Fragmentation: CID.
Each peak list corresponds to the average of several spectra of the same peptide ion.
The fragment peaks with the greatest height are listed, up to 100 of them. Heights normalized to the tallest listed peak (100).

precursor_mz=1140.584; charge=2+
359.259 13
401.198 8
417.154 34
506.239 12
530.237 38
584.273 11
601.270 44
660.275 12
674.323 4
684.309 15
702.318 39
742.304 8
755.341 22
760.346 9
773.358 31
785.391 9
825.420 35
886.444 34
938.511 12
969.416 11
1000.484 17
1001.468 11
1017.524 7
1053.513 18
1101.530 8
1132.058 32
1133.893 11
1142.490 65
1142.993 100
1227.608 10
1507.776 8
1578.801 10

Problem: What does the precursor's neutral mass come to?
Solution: A neutral mass of 2279.153 Da follows from (m/z − 1.00728) × 2.

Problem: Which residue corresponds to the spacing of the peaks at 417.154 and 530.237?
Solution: It works out to 113.083, which fits leucine or isoleucine (L/I) (residue mass 113.084).

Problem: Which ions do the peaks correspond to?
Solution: 601.270: b6; 702.318: b7; 530.237: b5; 825.420: y7; 886.444: b9; 417.154: b4; 1132.058: precursor-NH3++; 773.358: b8; 755.341: b8-H2O; 1053.513: y9; 1000.484: b10; 684.309: b7-H2O; 359.259: y3; 938.511: y8; 1578.801: y14; 1227.608: b12; 1507.776: y13; 674.323: a7

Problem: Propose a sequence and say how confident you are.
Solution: TGEEIATALNNIDISSEYVLK [99%]

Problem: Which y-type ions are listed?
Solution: y3, y7, y8, y9, y13 and y14.